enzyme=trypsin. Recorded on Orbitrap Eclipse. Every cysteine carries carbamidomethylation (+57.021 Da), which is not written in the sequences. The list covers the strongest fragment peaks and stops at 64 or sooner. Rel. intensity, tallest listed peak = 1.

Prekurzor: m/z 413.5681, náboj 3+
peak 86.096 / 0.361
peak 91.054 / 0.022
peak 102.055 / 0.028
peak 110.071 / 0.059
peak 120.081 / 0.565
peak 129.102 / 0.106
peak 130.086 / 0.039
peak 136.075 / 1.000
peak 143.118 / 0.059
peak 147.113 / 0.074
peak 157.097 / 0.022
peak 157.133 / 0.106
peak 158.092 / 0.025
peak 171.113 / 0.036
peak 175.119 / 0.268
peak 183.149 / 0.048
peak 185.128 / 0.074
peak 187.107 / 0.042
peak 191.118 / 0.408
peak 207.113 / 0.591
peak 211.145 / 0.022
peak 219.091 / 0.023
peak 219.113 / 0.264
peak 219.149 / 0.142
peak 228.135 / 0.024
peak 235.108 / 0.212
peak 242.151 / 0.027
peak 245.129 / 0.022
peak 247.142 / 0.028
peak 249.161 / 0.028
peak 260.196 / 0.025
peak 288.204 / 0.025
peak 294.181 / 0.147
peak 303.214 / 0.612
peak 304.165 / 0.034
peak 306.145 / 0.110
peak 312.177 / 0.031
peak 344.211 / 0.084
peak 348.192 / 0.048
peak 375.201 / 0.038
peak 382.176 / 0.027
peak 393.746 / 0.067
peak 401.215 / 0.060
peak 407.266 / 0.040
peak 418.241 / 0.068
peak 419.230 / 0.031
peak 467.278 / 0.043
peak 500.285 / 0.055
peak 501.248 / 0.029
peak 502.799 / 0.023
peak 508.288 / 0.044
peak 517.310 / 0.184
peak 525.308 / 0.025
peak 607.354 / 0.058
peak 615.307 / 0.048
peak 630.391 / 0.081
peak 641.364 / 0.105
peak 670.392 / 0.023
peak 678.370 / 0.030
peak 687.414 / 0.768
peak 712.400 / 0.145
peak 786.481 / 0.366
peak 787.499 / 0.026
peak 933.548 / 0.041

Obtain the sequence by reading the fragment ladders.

The neutral mass is 1237.682 Da for the 3+ precursor at m/z 413.5681.

The y series is read from the C-terminus and starts from water plus a proton (19.018):
y1 175.119: +156.101 = R
y2 303.214: +128.095 = K
y3 418.241: +115.027 = D
y4 517.310: +99.069 = V
y5 630.391: +113.081 = L/I
y6 687.414: +57.023 = G
y7 786.481: +99.067 = V
y8 933.548: +147.067 = F
From: last y ion; to: whole peptide (MH+); difference: 305.14 = an open gap

b series, read from the N-terminus, beginning at a proton (1.007):
b2 235.108: +234.101 = a gap that may be A + Y, or F + S, or H + P (this step gives no order)
b3 306.145: +71.037 = A

Together the steps give [234.101 Da]AFVGLVDKR, with each open stretch written as its mass. L = Leu or Ile.

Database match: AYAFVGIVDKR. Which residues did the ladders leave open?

The gap of 234.101 is AY, calculated 234.100.
Total: 1237.682 Da calculated, 1237.682 Da from the precursor.

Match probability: 99%
Fragment annotation: {"136.075": "immonium Y", "687.414": "y6", "303.214": "y2", "207.113": "a2", "120.081": "immonium F", "191.118": "internal-AF-CO", "786.481": "y7", "86.096": "immonium L/I", "175.119": "y1", "219.113": "internal-AF", "235.108": "b2", "517.310": "y4", "219.149": "internal-FV-CO", "306.145": "b3", "129.102": "internal-VG-CO", "344.211": "y6^2", "630.391": "y5", "418.241": "y3", "393.746": "y7^2", "401.215": "y3-NH3", "143.118": "internal-GI-CO", "500.285": "y4-NH3", "467.278": "y8^2", "933.548": "y8", "375.201": "internal-AFVG", "171.113": "internal-GI", "304.165": "internal-FVG", "247.142": "internal-FV", "382.176": "internal-YAF", "158.092": "y1-NH3", "670.392": "y6-NH3", "502.799": "y9^2", "157.097": "internal-VG"}